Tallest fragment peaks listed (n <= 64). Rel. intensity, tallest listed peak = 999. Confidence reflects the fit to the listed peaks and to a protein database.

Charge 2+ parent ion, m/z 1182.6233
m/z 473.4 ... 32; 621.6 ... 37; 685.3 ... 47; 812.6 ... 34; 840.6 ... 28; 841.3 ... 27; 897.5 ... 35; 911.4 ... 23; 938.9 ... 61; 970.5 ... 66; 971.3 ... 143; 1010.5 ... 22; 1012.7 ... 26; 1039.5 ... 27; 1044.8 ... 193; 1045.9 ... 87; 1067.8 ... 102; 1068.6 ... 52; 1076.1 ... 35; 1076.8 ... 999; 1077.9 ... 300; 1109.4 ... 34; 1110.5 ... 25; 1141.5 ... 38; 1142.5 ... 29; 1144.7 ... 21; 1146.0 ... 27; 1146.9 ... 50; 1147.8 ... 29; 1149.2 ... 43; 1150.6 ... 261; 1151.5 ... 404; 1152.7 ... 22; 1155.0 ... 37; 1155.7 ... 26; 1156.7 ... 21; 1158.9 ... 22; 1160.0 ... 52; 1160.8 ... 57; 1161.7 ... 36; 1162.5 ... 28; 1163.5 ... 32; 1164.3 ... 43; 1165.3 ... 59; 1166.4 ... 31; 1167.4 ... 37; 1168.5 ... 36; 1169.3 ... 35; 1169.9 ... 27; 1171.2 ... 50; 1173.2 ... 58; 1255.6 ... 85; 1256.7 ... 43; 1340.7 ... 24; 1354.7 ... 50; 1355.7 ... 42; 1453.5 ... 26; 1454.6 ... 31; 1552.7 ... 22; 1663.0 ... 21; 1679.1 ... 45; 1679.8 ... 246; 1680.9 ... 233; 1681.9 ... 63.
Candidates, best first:
- LVPDM(ox)IPEVVSEQVSSYLSKK: 0.99
Modified residues: oxidation on M5
Calculated mass: 2363.2294 Da
Neutral mass: 2363.232 Da
Residues whose order the peaks leave open: L1-V2, P3-D4, M5-I6, P7-V9, S11-E12, Q13-V14, S15-K21
Matched peaks: {"y7": 812.6, "y9": 1039.5, "y11": 1255.6, "y12": 1354.7, "y15": 1679.8, "y17(2+)": 970.5, "y19(2+)": 1076.8, "b6": 685.3, "b9": 1010.5, "b10": 1109.4, "b14": 1552.7, "y10-H2O": 1150.6, "y10-NH3": 1151.5, "y19-H2O(2+)": 1067.8, "b10 13C": 1110.5, "y11 13C": 1256.7, "y12 13C": 1355.7, "y15 13C": 1680.9}

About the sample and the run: The sample analysed here came from Mus musculus. Experimental condition: run type: fraction series; material: bone marrow-derived macrophage conditioned medium; medium: serum-free medium; time: 24 hours culture; extract: SDS-PAGE gel slices, in-gel trypsin digest. The enzyme used for digestion was trypsin. Which instrument? LTQ Orbitrap. The fragment scans are low resolution (about ±0.5 m/z).